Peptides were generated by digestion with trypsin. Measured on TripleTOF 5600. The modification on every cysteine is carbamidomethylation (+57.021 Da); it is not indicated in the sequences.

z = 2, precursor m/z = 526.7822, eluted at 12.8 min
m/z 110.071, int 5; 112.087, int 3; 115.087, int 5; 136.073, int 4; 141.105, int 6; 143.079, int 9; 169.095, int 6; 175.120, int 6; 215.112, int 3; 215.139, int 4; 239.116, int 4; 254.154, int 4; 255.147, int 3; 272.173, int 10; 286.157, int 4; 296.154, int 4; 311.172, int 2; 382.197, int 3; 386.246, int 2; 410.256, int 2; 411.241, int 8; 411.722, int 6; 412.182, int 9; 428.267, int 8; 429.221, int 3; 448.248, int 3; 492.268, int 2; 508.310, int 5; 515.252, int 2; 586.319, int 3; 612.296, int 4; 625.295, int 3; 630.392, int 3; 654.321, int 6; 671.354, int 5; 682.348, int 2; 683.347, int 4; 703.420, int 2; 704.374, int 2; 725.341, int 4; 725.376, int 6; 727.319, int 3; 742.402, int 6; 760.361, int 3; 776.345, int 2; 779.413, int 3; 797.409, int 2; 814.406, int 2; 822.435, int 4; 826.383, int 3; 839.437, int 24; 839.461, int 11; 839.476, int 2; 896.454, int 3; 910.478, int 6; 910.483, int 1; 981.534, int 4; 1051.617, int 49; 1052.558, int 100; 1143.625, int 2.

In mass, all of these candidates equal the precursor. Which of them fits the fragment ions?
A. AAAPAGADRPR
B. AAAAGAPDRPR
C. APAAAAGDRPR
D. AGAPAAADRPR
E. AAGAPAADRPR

The answer is A, AAAPAGADRPR.

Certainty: almost certain
Fragment annotation: [(112.09, "imm(R-NH3)"), (115.09, "a2"), (143.08, "b2"), (175.12, "y1"), (255.15, "y2-NH3"), (272.17, "y2"), (311.17, "b4"), (382.20, "b5"), (410.26, "y3-H2O"), (411.24, "y3-NH3"), (411.72, "y8-NH3++"), (412.18, "int PAGAD"), (428.27, "y3"), (492.27, "b7-H2O"), (625.30, "b8"), (654.32, "y6-NH3"), (671.35, "y6"), (725.38, "y7-NH3"), (742.40, "y7"), (822.44, "y8-NH3"), (839.44, "y8"), (910.48, "y9"), (981.53, "y10"), (1052.56, "precursor")]